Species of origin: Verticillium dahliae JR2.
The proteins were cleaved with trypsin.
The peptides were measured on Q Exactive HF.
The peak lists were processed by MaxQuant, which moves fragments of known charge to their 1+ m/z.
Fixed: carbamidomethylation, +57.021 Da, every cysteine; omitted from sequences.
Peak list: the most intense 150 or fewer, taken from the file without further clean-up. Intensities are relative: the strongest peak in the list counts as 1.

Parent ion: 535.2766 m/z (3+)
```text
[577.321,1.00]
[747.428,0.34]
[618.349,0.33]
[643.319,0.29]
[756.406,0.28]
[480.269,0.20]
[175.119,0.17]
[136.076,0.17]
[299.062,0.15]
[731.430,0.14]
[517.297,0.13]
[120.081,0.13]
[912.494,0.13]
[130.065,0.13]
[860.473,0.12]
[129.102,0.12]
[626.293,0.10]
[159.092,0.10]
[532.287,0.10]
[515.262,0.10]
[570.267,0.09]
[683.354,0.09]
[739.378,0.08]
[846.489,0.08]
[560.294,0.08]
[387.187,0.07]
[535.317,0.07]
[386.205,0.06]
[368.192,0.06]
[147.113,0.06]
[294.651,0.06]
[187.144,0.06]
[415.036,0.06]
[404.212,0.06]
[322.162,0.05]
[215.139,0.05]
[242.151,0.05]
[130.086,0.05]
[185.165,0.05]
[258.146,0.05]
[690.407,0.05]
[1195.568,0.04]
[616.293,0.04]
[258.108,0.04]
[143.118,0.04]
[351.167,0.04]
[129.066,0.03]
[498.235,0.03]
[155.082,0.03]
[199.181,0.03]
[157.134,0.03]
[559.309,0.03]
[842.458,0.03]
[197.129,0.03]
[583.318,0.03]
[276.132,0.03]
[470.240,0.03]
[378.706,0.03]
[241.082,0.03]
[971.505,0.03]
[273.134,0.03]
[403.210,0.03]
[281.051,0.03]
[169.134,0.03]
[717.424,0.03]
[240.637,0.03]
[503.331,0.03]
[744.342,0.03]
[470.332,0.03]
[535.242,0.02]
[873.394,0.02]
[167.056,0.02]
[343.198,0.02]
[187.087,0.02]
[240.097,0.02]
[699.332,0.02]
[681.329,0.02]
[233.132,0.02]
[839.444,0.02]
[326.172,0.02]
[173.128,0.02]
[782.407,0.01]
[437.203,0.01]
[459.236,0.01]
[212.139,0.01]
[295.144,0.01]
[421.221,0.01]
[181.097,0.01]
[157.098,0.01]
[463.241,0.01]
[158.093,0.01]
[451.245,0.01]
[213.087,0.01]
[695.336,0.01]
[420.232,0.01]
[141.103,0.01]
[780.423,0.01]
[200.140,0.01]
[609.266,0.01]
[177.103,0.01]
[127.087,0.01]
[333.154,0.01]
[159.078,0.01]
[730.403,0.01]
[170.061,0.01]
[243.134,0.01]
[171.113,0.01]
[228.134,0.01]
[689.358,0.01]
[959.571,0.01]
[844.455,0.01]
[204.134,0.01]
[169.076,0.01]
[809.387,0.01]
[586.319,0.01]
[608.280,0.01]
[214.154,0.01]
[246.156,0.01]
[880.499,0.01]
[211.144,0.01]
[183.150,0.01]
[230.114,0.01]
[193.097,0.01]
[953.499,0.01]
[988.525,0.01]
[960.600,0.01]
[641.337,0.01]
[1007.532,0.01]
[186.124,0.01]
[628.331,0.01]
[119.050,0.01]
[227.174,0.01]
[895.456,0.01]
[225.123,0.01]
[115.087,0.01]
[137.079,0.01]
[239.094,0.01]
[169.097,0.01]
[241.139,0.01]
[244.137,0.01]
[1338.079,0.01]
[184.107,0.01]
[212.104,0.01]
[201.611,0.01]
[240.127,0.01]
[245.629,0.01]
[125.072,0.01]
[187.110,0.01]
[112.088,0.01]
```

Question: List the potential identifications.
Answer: M[Oxidation]KGPWQELTLQEK - firm, 99%

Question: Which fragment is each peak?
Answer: 129.102 y1-18 | 130.086 y1-17 | 147.113 y1 | 159.092 imm W | 212.139 b2-64 | 258.146 y2-18 | 333.154 b3 | 386.205 y3-18 | 387.187 y3-17 | 404.212 y3 | 437.203 b7^2 | 517.297 y4 | 616.293 b5 | 618.349 y5 | 731.430 y6 | 744.342 b6 | 842.458 y7-18 | 860.473 y7 | 873.394 b7 | 971.505 y8-17 | 988.525 y8

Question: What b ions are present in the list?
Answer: b3, b5, b6 and b7.

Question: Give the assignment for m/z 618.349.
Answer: The peak at m/z 618.349 is the ion y5, which here means the last 5 residues (TLQEK), charge 1+.

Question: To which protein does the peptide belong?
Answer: Cytochrome c oxidase polypeptide V (VDGE_10014, A0A444RYL1), residues 108 to 120 (shared; other genes: 1).